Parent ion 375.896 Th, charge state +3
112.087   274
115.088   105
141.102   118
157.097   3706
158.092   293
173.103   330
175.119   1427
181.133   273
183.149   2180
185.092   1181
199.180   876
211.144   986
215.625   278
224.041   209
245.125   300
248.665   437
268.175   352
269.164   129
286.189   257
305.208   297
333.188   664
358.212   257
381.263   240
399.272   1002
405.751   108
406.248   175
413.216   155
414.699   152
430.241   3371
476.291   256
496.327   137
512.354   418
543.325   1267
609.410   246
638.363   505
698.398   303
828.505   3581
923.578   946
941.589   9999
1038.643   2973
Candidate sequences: unknown

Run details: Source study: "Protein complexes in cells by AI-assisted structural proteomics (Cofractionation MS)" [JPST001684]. Sample from Bacillus subtilis subsp. subtilis str. 168. Sample conditions: strain: 168. Proteins were digested with trypsin. MS instrument: Q Exactive.